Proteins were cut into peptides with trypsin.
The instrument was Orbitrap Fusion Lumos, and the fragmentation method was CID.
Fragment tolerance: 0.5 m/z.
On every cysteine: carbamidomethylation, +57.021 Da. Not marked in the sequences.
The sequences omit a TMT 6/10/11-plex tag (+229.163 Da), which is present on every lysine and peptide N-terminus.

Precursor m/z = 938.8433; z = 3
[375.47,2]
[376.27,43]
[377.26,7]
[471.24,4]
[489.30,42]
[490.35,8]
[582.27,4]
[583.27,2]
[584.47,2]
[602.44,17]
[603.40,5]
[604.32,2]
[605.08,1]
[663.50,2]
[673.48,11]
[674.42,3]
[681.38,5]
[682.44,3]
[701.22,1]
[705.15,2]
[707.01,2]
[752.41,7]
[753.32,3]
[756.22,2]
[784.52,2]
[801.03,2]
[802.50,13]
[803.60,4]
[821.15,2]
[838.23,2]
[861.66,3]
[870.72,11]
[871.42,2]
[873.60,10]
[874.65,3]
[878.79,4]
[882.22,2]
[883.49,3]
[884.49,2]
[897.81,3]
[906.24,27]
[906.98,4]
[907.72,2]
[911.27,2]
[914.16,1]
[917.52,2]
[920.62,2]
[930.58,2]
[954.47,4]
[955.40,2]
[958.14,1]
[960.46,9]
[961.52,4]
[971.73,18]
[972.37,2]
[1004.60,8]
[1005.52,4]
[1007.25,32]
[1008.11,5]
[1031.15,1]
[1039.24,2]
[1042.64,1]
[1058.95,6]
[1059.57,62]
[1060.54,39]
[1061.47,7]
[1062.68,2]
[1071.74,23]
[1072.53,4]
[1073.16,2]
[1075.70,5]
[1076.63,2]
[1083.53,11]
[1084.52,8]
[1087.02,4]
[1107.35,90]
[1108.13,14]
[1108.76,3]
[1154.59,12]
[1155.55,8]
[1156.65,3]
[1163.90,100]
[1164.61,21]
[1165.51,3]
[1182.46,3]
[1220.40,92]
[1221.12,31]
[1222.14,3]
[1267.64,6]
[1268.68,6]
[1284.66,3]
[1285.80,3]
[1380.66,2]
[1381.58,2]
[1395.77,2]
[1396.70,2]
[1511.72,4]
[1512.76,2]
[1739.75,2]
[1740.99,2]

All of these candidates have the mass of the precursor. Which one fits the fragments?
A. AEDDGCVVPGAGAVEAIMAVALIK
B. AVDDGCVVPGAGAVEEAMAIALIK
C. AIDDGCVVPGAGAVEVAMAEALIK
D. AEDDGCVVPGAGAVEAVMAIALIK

C; AIDDGCVVPGAGAVEVAMAEALIK.

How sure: 0.99
Identified fragments:
* 376.27 = y1
* 489.30 = y2
* 602.44 = y3
* 673.48 = y4
* 802.50 = y5
* 873.60 = y6
* 1004.60 = y7
* 1075.70 = y8
* 960.46 = b7
* 1059.57 = b8
* 1284.66 = b11
* 1511.72 = b14
* 870.72 = b16^2
* 906.24 = b17^2
* 971.73 = b18^2
* 1007.25 = b19^2
* 1071.74 = b20^2
* 1107.35 = b21^2
* 1163.90 = b22^2
* 1220.40 = b23^2
* 1285.80 = y10-18
* 1154.59 = b22-18^2
* 377.26 = y1+i
* 490.35 = y2+i
* 603.40 = y3+i
* 674.42 = y4+i
* 803.60 = y5+i
* 874.65 = y6+i
* 961.52 = b7+i
* 1005.52 = y7+i
* 1060.54 = b8+i
* 1076.63 = y8+i
* 1512.76 = b14+i